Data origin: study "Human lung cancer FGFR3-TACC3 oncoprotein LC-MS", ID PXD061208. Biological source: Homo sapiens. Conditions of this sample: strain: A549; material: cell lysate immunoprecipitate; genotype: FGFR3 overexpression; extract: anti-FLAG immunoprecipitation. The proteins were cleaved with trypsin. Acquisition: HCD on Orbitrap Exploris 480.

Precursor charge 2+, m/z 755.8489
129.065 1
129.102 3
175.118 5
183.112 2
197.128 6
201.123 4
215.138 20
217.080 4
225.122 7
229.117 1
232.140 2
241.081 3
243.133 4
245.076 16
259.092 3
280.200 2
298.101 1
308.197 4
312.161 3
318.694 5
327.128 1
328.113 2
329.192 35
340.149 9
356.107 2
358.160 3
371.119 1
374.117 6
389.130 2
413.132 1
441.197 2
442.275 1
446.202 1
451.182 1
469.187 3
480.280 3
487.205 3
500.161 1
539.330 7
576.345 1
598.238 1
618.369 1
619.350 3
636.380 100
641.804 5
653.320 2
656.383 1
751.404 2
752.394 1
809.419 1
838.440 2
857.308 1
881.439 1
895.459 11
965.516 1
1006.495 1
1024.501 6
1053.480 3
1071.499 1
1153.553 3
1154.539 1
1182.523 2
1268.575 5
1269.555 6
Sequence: ELDEEGSDPPLPGR, probability 99%
Share of listed intensity explained: 82%
Source protein: Protein cholesin (CHLSN, Q9BRJ6)
Position in protein: 169-182
Precursor neutral mass: 1509.683 Da
Fragment matches: 175.118 (y1) | 201.123 (LD-CO internal) | 215.138 (a2) | 217.080 (DE-CO internal) | 225.122 (b2-H2O) | 229.117 (LD internal) | 232.140 (y2) | 241.081 (EE-H2O internal) | 243.133 (b2) | 245.076 (DE internal) | 259.092 (EE internal) | 308.197 (PPL internal) | 312.161 (y3-NH3) | 329.192 (y3) | 340.149 (b3-H2O) | 356.107 (DEE-H2O internal) | 358.160 (b3) | 374.117 (DEE internal) | 389.130 (EGSD internal) | 442.275 (y4) | 469.187 (b4-H2O) | 487.205 (b4) | 539.330 (y5) | 598.238 (b5-H2O) | 619.350 (y6-NH3) | 636.380 (y6) | 751.404 (y7) | 838.440 (y8) | 857.308 (b8-H2O) | 895.459 (y9) | 1006.495 (y10-H2O) | 1024.501 (y10) | 1153.553 (y11) | 1182.523 (b11) | 1268.575 (y12)